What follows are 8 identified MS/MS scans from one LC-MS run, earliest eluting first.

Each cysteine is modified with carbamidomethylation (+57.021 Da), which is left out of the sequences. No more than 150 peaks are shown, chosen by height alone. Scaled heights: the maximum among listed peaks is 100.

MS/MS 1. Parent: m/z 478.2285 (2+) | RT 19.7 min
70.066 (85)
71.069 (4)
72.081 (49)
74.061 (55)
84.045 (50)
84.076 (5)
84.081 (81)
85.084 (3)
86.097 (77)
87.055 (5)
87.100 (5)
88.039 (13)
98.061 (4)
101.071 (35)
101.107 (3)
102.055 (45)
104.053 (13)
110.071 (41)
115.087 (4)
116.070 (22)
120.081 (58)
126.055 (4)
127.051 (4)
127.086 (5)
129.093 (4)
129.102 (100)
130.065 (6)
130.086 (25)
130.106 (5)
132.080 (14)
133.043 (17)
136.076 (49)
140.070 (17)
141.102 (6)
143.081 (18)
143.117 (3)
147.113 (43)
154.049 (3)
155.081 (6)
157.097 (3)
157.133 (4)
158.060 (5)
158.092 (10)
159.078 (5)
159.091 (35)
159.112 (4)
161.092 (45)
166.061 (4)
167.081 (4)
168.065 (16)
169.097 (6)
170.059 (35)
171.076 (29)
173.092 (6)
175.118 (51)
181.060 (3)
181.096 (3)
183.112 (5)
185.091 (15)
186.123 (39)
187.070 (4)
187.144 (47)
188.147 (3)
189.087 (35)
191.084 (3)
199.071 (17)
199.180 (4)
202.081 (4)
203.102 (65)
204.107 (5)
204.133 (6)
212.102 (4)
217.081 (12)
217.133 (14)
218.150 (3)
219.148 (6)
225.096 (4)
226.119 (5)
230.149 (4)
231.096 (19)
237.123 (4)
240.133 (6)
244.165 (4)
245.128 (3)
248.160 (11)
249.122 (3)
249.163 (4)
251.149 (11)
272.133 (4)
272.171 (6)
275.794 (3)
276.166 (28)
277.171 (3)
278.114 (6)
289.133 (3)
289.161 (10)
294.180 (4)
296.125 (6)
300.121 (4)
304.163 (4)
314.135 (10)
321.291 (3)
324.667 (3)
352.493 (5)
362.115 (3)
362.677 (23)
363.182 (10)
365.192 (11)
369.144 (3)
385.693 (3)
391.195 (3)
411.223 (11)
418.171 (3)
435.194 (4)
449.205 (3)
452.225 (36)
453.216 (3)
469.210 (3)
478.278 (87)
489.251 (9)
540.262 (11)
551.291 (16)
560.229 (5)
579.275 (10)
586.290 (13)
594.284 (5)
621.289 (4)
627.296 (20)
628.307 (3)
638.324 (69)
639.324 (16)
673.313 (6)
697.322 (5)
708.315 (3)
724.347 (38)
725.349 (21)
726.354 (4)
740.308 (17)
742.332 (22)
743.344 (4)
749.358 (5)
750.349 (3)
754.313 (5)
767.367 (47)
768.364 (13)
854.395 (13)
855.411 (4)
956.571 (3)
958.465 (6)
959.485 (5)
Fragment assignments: 147.11 is y1, 248.16 is y2, 411.22 is y3, 540.26 is y4, 627.30 is y5, 724.35 is y6, 362.68 is y6++, 231.10 is b2, 129.10 is y1-H2O, 130.09 is y1-NH3, 230.15 is y2-H2O, 74.06 is a1, 203.10 is a2, 469.21 is parent-NH3++, 296.13 is int. EPS-H2O, 314.14 is int. EPS, 70.07 is imm. P, 84.05 is imm. E-H2O, 84.08 is imm. K-NH3, 101.11 is imm. K, 102.06 is imm. E, 136.08 is imm. Y, 71.07 is imm. P iso1, 85.08 is imm. K-NH3 iso1, 130.11 is y1-H2O iso1, 204.11 is a2 iso1, 249.16 is y2 iso1, 363.18 is y6++ iso1, 725.35 is y6 iso1, 726.35 is y6 iso2
Potential peptides:
1. TEPSEYTK via the M+1 peak (prob. 0.95)

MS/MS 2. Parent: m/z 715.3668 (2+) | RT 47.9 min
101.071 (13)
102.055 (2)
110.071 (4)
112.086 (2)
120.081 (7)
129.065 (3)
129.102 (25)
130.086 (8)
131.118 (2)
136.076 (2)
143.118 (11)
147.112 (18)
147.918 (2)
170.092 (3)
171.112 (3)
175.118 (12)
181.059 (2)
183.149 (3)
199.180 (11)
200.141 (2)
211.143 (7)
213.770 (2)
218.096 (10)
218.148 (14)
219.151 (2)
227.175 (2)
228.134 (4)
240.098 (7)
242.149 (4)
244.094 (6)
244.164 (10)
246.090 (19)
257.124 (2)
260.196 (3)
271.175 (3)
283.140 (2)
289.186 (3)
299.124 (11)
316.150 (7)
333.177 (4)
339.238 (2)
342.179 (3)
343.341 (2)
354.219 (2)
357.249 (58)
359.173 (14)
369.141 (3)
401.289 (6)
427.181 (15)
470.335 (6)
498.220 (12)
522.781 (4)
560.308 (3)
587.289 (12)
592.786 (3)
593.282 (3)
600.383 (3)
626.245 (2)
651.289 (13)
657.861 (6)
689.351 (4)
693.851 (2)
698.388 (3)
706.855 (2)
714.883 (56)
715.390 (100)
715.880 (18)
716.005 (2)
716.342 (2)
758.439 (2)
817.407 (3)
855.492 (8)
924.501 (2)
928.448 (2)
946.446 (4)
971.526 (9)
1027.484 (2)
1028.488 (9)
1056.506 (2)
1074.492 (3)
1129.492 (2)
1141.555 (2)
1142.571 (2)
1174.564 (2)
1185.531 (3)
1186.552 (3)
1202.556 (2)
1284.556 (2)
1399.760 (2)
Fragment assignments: 147.11 is y1, 218.15 is y2, 333.18 is y3, 560.31 is y5, 689.35 is y6, 817.41 is y7, 946.45 is y8, 1074.49 is y9, 1202.56 is y10, 227.18 is b2, 129.10 is y1-H2O, 130.09 is y1-NH3, 200.14 is y2-H2O, 316.15 is y3-NH3, 928.45 is y8-H2O, 1056.51 is y9-H2O, 1185.53 is y10-NH3, 592.79 is y10-H2O++, 593.28 is y10-NH3++, 199.18 is a2, 101.07 is imm. Q, 102.06 is imm. E, 219.15 is y2 iso1
Potential peptides:
1. ILQQEQENLDAK via the M+1 peak (prob. 0.98)

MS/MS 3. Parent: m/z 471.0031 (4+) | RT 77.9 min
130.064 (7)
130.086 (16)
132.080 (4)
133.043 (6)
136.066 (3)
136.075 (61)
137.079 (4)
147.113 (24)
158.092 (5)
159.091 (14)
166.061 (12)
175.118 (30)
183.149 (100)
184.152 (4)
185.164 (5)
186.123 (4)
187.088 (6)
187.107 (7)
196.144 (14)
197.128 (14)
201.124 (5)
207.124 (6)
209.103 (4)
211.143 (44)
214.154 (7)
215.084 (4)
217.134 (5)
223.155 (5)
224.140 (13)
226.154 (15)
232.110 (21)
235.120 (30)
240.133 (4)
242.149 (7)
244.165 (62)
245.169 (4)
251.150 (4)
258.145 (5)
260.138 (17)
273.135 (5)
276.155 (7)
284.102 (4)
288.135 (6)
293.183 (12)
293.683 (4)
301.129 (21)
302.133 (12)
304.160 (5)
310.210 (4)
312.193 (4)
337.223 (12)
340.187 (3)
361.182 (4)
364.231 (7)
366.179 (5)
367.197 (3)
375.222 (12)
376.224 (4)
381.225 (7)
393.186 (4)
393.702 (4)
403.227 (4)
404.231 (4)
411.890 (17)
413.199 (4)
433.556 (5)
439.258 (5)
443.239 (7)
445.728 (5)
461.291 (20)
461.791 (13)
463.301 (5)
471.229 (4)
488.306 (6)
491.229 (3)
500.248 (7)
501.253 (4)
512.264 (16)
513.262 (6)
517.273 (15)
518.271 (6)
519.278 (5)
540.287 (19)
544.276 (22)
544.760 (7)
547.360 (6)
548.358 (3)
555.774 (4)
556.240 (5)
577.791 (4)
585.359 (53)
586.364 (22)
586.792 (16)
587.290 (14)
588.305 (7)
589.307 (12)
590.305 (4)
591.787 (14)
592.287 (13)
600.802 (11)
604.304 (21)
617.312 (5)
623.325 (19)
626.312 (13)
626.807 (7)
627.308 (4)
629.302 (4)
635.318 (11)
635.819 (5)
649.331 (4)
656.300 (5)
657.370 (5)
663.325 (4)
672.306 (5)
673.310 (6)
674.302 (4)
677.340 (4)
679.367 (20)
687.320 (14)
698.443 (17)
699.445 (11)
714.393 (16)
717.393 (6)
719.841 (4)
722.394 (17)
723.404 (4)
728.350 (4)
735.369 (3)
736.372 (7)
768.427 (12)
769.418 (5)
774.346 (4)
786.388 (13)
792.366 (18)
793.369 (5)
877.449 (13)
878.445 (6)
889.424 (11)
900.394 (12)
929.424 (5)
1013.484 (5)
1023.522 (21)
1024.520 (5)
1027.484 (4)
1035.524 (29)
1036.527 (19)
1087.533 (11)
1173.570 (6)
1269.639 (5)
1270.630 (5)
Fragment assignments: 147.11 is y1, 244.17 is y2, 381.23 is y3, 544.28 is y4, 657.37 is y5, 714.39 is y6, 877.45 is y7, 1035.52 is y9, 586.79 is y10++, 1269.64 is y11, 635.32 is y11++, 728.35 is y12++, 211.14 is b2, 130.09 is y1-NH3, 226.15 is y2-H2O, 577.79 is y10-H2O++, 626.31 is y11-H2O++, 719.84 is y12-NH3++, 183.15 is a2, 312.19 is int. PIT, 393.19 is int. PHGT, 136.08 is imm. Y, 159.09 is imm. W, 137.08 is imm. Y iso1, 184.15 is a2 iso1, 245.17 is y2 iso1, 587.29 is y10++ iso1, 635.82 is y11++ iso1, 878.45 is y7 iso1, 1036.53 is y9 iso1
Potential peptides:
1. IPITWPHGTYGLYHPK via the M+1 peak (prob. 0.99)

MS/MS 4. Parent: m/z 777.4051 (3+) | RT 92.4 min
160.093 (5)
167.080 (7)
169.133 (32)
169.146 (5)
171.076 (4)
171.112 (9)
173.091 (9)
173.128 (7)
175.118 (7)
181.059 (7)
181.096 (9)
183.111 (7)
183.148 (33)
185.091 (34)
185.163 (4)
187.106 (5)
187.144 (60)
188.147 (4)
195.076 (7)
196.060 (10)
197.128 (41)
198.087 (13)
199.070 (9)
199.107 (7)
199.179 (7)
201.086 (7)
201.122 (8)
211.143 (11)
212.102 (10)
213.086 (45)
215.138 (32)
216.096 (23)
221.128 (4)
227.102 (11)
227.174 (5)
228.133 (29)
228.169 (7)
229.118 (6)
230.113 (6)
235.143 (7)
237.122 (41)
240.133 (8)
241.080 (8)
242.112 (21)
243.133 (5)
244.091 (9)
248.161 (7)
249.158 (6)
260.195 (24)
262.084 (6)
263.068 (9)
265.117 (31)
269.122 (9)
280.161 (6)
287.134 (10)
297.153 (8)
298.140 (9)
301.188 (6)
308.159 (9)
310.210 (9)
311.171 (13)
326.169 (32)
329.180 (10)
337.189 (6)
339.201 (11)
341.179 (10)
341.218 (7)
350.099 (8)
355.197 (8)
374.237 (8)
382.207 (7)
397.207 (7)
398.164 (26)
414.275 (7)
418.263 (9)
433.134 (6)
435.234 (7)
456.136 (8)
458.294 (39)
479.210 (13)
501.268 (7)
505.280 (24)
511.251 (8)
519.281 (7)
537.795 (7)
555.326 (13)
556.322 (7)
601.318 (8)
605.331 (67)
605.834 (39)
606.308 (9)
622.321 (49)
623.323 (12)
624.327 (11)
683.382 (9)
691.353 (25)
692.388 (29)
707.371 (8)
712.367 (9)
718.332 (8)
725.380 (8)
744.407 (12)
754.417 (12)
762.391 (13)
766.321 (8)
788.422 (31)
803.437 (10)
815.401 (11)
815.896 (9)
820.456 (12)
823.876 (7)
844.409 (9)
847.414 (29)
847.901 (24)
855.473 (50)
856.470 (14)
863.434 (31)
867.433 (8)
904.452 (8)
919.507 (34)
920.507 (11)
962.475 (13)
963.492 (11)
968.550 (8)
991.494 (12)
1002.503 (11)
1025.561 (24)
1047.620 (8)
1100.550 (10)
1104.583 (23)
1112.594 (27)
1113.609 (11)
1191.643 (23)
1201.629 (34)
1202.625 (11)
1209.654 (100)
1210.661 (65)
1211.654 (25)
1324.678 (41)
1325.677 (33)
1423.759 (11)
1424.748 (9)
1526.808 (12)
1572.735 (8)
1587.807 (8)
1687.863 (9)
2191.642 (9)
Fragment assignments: 248.16 is y2, 418.26 is y4, 555.33 is y5, 683.38 is y6, 754.42 is y7, 855.47 is y8, 968.55 is y9, 1025.56 is y10, 1112.59 is y11, 1209.65 is y12, 605.33 is y12++, 1324.68 is y13, 1423.76 is y14, 1687.86 is y16, 171.11 is b2, 228.13 is b3, 329.18 is b4, 201.12 is y4-NH3++, 1191.64 is y12-H2O, 311.17 is b4-H2O, 382.21 is b5-H2O, 511.25 is b6-H2O, 725.38 is b8-H2O, 301.19 is a4, 198.09 is int. GGT-H2O, 212.10 is int. GTA-H2O, 216.10 is int. GGT, 230.11 is int. GTA, 242.11 is int. PSG, 287.13 is int. GGTA, 355.20 is int. PSGL, 479.21 is int. TYVD, 605.83 is y12++ iso1, 856.47 is y8 iso1, 1210.66 is y12 iso1, 1211.65 is y12 iso2, 1325.68 is y13 iso1
Potential peptides:
1. LGGTAEITYVDPSGLTAQHGLTK via the M+1 peak (prob. 0.98)

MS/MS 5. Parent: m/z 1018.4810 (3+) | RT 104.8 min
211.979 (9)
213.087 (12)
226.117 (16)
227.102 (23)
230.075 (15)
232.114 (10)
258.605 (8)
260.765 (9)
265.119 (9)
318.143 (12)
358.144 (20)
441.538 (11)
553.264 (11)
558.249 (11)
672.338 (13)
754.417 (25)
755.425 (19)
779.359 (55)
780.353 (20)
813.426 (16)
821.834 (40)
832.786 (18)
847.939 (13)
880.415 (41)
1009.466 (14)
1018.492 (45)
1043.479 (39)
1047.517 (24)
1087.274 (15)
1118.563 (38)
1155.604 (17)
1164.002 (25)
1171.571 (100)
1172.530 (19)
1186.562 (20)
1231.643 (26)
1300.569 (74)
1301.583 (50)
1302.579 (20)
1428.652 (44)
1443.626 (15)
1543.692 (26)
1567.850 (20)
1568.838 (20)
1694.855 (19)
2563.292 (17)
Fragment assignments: 553.26 is y4, 779.36 is y6, 880.42 is y7, 1043.48 is y8, 1300.57 is y11, 1428.65 is y12, 1543.69 is y13, 1301.58 is y11 iso1, 1302.58 is y11 iso2
Potential peptides:
1. KAPEMLSTEDFFLDKEGAYTPEQSYR via the M+1 peak (prob. 0.90)

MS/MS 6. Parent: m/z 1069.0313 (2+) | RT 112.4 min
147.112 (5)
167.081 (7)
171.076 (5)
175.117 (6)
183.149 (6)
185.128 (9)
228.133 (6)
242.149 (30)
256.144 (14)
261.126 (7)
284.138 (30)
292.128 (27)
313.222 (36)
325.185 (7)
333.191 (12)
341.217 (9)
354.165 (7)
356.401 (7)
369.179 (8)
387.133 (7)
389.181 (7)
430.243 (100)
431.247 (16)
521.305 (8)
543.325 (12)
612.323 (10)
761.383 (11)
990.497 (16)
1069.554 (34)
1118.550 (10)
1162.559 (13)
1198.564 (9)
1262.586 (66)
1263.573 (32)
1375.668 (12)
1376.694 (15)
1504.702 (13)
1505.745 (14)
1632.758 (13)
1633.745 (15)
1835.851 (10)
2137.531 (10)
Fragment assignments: 147.11 is y1, 333.19 is y2, 430.24 is y3, 543.33 is y4, 1118.55 is y9, 1262.59 is y11, 1375.67 is y12, 1504.70 is y13, 1632.76 is y14, 185.13 is b2, 242.15 is b3, 341.22 is b4, 761.38 is b7, 313.22 is a4, 228.13 is int. AGV, 256.14 is int. PW-CO, 284.14 is int. PW, 292.13 is int. YQ, 431.25 is y3 iso1
Potential peptides:
1. LAGVYQELGSEETESLPWK via the M+1 peak (prob. 0.99)

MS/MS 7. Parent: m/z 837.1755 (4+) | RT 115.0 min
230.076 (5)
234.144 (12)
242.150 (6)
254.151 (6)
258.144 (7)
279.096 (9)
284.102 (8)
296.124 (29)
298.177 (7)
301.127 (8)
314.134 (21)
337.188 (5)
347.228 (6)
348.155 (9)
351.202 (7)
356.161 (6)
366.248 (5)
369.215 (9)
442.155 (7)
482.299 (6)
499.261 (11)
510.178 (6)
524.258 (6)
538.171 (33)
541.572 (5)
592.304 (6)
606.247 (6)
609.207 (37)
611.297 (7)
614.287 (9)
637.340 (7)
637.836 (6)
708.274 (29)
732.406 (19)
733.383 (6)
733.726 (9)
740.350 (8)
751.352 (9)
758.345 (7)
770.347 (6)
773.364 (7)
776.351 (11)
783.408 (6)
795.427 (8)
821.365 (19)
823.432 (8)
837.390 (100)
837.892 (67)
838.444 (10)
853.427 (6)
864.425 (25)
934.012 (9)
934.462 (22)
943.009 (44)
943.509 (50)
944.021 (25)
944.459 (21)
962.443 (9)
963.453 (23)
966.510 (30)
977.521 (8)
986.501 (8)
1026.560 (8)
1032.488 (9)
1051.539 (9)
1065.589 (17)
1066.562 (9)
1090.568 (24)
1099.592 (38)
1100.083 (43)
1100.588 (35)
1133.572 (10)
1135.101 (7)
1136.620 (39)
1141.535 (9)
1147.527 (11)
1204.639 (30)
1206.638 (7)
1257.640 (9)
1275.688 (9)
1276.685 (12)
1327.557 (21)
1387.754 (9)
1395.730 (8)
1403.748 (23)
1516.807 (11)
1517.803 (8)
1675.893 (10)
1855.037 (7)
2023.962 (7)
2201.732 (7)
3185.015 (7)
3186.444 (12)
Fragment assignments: 499.26 is y4, 614.29 is y5, 751.35 is y6, 864.43 is y7, 977.52 is y8, 1204.64 is y10, 1275.69 is y11, 1403.75 is y12, 1516.81 is y13, 943.01 is y17++, 1099.59 is y20++, 733.38 is y20+++, 1135.10 is y21++, 606.25 is b7, 776.35 is b9, 962.44 is b10, 1147.53 is b12, 258.14 is y2-NH3, 934.01 is y17-H2O++, 1090.57 is y20-H2O++, 758.35 is b9-H2O, 296.12 is int. PSE-H2O, 298.18 is int. PIS, 314.13 is int. PSE, 348.16 is int. LM(ox)S, 369.22 is int. PISA, 482.30 is int. PISAL, 943.51 is y17++ iso1, 963.45 is b10 iso1, 1276.69 is y11 iso1, 1517.80 is y13 iso1
Potential peptides:
1. GSGGLM(ox)SAVWNAPSEPISALQANLLLHDHSQK via the M+1 peak (prob. 0.90)

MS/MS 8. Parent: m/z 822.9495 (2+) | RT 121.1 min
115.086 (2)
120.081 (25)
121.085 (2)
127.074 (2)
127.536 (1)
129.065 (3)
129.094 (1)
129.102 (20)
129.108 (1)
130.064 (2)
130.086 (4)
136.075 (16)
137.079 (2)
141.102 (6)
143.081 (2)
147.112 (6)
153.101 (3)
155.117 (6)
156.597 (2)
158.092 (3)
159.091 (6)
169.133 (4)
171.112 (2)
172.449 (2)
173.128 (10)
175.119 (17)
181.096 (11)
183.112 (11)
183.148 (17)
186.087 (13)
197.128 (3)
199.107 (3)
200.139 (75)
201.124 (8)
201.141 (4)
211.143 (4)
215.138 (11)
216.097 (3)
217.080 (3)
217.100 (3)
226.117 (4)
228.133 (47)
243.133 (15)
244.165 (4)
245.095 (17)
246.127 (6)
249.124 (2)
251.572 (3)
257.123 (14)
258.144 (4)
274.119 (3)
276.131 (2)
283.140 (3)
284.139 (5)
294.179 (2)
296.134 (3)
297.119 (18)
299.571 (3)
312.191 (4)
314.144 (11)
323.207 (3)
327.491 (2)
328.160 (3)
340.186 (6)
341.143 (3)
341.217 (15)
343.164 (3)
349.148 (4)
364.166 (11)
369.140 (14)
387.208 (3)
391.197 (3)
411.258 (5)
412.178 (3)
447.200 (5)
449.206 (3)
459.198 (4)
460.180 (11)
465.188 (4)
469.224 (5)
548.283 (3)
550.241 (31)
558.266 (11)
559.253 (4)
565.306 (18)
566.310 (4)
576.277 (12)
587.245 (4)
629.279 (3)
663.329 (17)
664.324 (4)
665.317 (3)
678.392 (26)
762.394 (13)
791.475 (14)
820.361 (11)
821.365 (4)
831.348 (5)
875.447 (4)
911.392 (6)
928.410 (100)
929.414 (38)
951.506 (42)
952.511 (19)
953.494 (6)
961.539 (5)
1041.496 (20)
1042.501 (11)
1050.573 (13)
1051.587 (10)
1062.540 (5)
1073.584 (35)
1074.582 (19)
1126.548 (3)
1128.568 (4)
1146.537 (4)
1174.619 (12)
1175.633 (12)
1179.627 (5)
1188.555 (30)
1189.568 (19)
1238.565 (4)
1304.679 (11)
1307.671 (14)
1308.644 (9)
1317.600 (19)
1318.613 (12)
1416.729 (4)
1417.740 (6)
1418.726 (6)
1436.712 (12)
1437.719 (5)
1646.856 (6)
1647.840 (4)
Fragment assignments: 147.11 is y1, 364.17 is y3, 550.24 is y4, 663.33 is y5, 762.39 is y6, 1073.58 is y9, 1174.62 is y10, 1416.73 is y12, 228.13 is b2, 341.22 is b3, 129.10 is y1-H2O, 130.09 is y1-NH3, 323.21 is b3-H2O, 200.14 is a2, 294.18 is int. PTL-H2O, 312.19 is int. PTL, 411.26 is int. PTLV, 159.09 is imm. W, 201.14 is a2 iso1, 1074.58 is y9 iso1, 1417.74 is y12 iso1
Potential peptides:
1. NIIETPTLVIWGCK via the M+1 peak (prob. 0.99)

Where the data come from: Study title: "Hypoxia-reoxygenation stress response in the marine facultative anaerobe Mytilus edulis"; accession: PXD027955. The analysed material came from Mytilus edulis. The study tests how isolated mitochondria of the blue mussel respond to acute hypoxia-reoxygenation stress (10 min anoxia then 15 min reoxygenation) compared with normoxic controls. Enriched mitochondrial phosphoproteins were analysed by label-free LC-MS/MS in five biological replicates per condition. The protease here was trypsin. MS/MS acquired on Q Exactive.